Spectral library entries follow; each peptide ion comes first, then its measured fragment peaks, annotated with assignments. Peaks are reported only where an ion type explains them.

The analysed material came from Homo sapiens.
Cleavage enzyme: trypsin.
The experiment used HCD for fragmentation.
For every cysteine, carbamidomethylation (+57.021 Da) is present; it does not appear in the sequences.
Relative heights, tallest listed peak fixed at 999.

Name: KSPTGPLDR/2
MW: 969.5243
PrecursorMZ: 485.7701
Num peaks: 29
157.097 21 SP-CO internal
175.119 157 y1
185.092 22 SP internal
198.124 101 b2-H2O
199.108 87 b2-NH3
216.135 122 b2
238.120 17 PTG-H2O internal
250.645 29 y4^2
256.130 12 PTG internal
320.677 20 y6-H2O^2
369.205 33 y7-H2O^2
378.207 505 y7^2
383.193 15 GPLD internal
412.718 28 y8-H2O^2
421.723 41 y8^2
476.765 90 parent-H2O^2
483.259 14 y4-NH3
500.283 100 y4
540.276 21 y5-NH3
557.305 315 y5
581.294 24 PTGPLD internal
640.343 17 y6-H2O
658.353 302 y6
737.395 57 y7-H2O
738.387 40 y7-NH3
755.406 999 y7
796.427 21 b8
824.427 85 y8-H2O
842.438 514 y8
Match confidence: 0.99

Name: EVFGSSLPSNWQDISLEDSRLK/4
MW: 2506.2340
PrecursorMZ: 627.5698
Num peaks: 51
101.072 109 imm(Q)
102.056 129 a1
120.081 999 imm(F)
129.103 117 y1-H2O
130.087 66 y1-NH3
147.113 170 y1
157.098 80 PS-CO internal
159.092 259 imm(W)
185.093 76 PS internal
201.124 577 a2
205.098 123 FG internal
211.108 84 b2-H2O
215.139 75 LE-CO internal
229.119 299 b2
243.135 54 LE internal
244.094 57 QD internal
252.169 43 y4^2
260.197 94 y2
281.125 69 PSN-H2O internal
299.134 110 PSN internal
358.176 130 b3-H2O
415.199 116 b4-H2O
430.745 32 y7^2
474.269 113 y8^2
485.216 31 PSNW internal
502.235 66 b5-H2O
503.332 198 y4
530.807 61 y9^2
588.321 118 y10^2
589.262 58 b6-H2O
596.637 264 y15^3
607.270 52 b6
613.270 68 PSNWQ internal
618.354 140 y5
643.834 84 y11-NH3^2
644.336 106 y11-NH3^2 isotope
652.347 99 y11^2
728.297 150 PSNWQD internal
745.394 114 y12^2
747.401 205 y6
802.405 130 y13^2
837.410 62 y14-NH3^2
845.923 153 y14^2
846.426 186 y14^2 isotope
860.490 100 y7
885.442 87 y15-H2O^2
885.939 245 y15-NH3^2
894.453 491 y15^2
947.515 315 y8
1060.593 92 y9
1175.621 114 y10
Match confidence: 0.99

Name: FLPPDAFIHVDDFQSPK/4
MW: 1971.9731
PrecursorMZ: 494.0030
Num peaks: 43
101.072 49 imm(Q)
110.072 178 imm(H)
120.081 999 imm(F)
129.103 136 y1-H2O
130.087 105 y1-NH3
147.113 185 y1
157.098 26 y3-H2O^2
185.093 32 SP internal
209.141 24 HV-CO internal
213.088 26 PD internal
215.103 52 VD internal
226.155 42 y2-H2O
233.165 327 a2
237.135 27 HV internal
244.166 187 y2
251.151 47 IH internal
261.160 117 b2
284.125 25 PDA internal
310.140 190 PPD internal
331.198 147 y3
334.142 24 DAF internal
381.178 31 PPDA internal
398.220 32 FIH internal
431.196 22 PDAF internal
441.249 24 y4-H2O
442.229 64 y4-NH3
455.268 37 b4
459.257 64 y4
467.192 23 HVDD internal
528.248 79 y9-NH3^2
536.759 133 y9^2
571.617 33 y15^3
593.302 33 y10^2
606.326 41 y5
613.337 42 a6
641.332 80 b6
666.834 38 y11^2
702.351 23 y12^2
702.858 25 y12^2 isotope
808.390 25 y14^2
836.382 82 y7
935.456 113 y8
1072.513 43 y9
Match confidence: 0.99